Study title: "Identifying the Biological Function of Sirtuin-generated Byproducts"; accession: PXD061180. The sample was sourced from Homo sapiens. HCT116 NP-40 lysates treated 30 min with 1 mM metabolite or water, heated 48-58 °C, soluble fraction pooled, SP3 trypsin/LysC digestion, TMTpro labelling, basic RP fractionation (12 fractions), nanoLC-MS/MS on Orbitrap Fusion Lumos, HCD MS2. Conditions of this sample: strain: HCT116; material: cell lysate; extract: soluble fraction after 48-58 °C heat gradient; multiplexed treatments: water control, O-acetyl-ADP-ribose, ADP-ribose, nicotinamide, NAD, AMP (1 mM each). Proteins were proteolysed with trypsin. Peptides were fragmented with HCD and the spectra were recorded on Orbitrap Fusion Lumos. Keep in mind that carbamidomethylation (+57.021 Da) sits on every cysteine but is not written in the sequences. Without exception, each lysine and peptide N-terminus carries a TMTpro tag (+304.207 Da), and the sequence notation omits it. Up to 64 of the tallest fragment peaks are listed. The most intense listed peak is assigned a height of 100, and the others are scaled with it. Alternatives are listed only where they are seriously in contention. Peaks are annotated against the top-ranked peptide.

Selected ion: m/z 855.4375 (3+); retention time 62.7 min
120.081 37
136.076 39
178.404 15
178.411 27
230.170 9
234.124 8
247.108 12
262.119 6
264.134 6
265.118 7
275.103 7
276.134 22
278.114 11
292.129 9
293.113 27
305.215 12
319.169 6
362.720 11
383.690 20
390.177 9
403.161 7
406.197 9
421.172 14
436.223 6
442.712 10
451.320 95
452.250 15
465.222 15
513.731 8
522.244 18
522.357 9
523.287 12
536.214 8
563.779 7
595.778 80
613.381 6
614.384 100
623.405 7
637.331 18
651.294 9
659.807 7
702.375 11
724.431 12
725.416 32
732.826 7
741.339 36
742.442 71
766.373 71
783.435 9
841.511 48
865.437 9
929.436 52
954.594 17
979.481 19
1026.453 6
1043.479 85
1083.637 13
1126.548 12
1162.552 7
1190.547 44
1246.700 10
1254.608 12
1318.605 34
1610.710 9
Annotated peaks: 451.32 y1; 614.38 y2; 742.44 y3; 841.51 y4; 954.59 y5; 1083.64 y6; 1246.70 y7; 452.25 b1; 523.29 b2; 637.33 b3; 766.37 b4; 929.44 b5; 1043.48 b6; 1190.55 b7; 1318.61 b8; 1610.71 b10; 724.43 y3-H2O; 725.42 y3-NH3; 702.38 b4-CH4SO; 865.44 b5-CH4SO; 979.48 b6-CH4SO; 1026.45 b6-NH3; 1126.55 b7-CH4SO; 1254.61 b8-CH4SO; 1162.55 a7; 234.12 int. NF-CO; 262.12 int. NF; 264.13 int. QY-CO; 265.12 int. EY-CO; 275.10 int. EY-H2O; 276.13 int. FQ; 278.11 int. YN; 292.13 int. QY; 293.11 int. EY; 390.18 int. NFQ; 403.16 int. QYE-H2O; 406.20 int. YEL; 421.17 int. QYE; 120.08 immonium F; 136.08 immonium Y; 305.22 tag ion
Proposed peptide: M[+15.9949]ANEYNFQYELVQYK (confidence 0.99)
PTMs: oxidation on M1
Chemical formula: C105[13C]14H176N22[15N]4O34S
Precursor error: -0.3 ppm
Cleavages seen: 14 of 14
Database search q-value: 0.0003
Source protein: UDP-glucose:glycoprotein glucosyltransferase 1 (UGGT1, Q9NYU2)
Residues: 1306-1320
Termini: one end was not made by the enzyme
Order not shown by the fragments: none